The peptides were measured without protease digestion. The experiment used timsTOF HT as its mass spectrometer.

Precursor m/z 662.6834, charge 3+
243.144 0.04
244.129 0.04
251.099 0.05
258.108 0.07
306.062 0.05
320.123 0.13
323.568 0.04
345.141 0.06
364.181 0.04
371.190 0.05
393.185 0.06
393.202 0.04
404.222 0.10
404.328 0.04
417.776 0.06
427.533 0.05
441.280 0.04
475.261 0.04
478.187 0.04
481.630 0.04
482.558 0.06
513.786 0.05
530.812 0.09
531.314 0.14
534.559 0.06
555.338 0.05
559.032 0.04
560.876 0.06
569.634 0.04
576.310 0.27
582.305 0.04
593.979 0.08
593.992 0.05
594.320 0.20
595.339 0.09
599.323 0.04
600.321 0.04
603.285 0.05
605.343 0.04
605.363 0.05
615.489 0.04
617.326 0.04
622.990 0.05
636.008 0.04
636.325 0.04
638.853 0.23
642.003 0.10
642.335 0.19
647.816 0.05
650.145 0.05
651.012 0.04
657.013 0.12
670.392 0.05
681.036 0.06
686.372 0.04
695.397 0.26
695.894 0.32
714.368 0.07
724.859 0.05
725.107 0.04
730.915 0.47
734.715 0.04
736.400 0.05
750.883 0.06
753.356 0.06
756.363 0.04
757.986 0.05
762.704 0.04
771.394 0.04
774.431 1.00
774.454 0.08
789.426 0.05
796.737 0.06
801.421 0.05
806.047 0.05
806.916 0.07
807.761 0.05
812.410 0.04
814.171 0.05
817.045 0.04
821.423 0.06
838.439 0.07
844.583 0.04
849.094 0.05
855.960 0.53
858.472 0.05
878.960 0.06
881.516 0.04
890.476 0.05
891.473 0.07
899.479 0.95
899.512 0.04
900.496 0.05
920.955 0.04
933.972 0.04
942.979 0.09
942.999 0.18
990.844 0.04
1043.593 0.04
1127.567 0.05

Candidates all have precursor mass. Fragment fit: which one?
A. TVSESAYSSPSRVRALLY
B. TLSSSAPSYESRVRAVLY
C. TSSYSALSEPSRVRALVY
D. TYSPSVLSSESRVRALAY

The answer is TSSYSALSEPSRVRALVY, option C.

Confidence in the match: high
Labelled peaks: b3-H2O 258.108, y9^2 530.812, y10^2 595.339, y11^2 638.853, y12^2 695.397, y12^2 iso1 695.894, y13^2 730.915, y14^2 774.431, y15^2 855.960, y16-H2O^2 890.476, y16^2 899.479, y17^2 942.999, y9-NH3 1043.593